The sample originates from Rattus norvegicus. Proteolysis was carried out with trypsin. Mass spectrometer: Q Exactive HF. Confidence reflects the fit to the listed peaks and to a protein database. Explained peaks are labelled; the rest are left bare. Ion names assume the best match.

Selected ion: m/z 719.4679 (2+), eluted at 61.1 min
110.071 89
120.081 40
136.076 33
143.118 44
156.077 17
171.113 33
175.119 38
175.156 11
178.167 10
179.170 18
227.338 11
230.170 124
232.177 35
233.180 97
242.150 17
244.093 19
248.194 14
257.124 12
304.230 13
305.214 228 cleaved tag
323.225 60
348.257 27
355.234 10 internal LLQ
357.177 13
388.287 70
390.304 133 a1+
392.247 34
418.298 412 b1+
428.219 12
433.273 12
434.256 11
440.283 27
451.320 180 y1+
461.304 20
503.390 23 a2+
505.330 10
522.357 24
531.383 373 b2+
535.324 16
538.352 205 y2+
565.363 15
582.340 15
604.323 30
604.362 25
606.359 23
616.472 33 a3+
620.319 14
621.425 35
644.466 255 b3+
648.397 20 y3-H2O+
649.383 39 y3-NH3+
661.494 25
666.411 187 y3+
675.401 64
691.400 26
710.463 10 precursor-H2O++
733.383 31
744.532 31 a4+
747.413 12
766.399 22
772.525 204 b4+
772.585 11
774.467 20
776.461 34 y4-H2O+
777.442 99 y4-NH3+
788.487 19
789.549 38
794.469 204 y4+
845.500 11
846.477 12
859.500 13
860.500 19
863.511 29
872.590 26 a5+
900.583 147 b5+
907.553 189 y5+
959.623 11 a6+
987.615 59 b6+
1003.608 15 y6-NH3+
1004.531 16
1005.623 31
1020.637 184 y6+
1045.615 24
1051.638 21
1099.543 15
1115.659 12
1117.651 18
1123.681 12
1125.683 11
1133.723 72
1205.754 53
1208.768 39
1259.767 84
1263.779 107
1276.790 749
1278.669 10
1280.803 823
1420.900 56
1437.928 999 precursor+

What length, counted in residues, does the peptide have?
Residue count: 7.

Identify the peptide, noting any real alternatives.
(+304.21)-LLLQQSK(+304.21) 99%

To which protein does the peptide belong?
Rho/Rac guanine nucleotide exchange factor 18 (Arhgef18, A0A8I5ZLL3), residues 601 to 607 (other genes whose proteins hold it: 1).